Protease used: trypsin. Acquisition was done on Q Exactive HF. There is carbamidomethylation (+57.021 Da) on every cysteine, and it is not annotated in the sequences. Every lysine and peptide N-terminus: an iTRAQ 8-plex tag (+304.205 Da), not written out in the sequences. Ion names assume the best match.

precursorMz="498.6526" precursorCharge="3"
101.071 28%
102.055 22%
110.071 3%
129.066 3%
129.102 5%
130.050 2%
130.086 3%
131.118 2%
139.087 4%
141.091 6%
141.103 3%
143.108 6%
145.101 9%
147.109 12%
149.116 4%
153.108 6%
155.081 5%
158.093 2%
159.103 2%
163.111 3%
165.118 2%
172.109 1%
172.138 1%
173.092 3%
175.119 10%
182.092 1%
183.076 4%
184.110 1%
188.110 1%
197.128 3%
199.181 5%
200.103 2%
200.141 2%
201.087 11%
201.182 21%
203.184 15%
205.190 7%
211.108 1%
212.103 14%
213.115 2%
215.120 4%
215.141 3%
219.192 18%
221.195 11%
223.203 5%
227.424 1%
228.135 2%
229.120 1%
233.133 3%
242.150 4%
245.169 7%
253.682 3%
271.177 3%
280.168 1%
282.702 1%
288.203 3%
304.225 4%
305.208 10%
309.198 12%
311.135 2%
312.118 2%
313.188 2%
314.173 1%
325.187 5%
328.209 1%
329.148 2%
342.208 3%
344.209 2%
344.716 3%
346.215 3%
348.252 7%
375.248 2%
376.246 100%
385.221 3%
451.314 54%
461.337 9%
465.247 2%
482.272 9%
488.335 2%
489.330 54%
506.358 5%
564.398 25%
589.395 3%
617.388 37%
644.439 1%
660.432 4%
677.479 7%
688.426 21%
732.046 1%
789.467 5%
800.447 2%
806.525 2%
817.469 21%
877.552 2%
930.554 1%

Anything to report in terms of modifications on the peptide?
No.

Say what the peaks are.
451.314 -> y_1 +K | 564.398 -> y_2 +L | 282.702 -> y_2^2+ | 677.479 -> y_3 +L | 806.525 -> y_4 +E | 877.552 -> y_5 +A | 376.246 -> b_1 +A | 489.330 -> b_2 +I | 617.388 -> b_3 +Q | 688.426 -> b_4 +A | 817.469 -> b_5 +E | 930.554 -> b_6 +L | 800.447 -> b_5-17 | 348.252 -> a_1 | 461.337 -> a_2 | 589.395 -> a_3 | 660.432 -> a_4 | 789.467 -> a_5 | 172.109 -> QA-28 internal | 173.092 -> AE-28 internal | 183.076 -> AE-18 internal | 200.103 -> QA internal | 201.087 -> AE internal | 242.150 -> IQ internal | 313.188 -> IQA internal | 101.071 -> Imm-Q | 102.055 -> Imm-E | 305.208 -> intact tag

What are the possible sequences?
AIQAELLK [99%]

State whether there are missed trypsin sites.
Missed cleavages: none.

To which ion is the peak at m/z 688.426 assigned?
It is b_4 at m/z 688.426: the first 4 residues (AIQA), charge 1+.